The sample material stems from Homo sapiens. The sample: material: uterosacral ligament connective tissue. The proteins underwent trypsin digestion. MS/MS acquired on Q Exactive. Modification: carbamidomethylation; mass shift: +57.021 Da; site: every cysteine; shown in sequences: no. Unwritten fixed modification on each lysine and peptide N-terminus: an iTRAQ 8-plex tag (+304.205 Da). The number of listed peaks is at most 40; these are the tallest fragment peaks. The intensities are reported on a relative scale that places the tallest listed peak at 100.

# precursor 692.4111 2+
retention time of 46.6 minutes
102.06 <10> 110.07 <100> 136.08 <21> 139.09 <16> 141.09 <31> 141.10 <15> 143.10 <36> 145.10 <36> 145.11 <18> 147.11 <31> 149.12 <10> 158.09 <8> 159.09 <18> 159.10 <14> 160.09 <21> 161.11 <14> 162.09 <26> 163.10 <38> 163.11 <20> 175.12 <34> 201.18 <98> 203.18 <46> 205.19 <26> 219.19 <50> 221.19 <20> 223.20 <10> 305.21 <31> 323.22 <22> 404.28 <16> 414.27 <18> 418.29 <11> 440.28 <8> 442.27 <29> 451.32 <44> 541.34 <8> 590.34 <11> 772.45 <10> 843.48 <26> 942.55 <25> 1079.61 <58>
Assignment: HVAGLWAGLR (0.90)
Explained intensity: 26%; Bond coverage: 4 of 9; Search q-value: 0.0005; Order taken from the database: G4-L9
Assigned peaks: imm(H) = 110.07; y1-NH3 = 158.09; imm(W) = 159.09; y1 = 175.12; a1 = 414.27; b1 = 442.27; b2 = 541.34; y7 = 772.45; y8 = 843.48; y9 = 942.55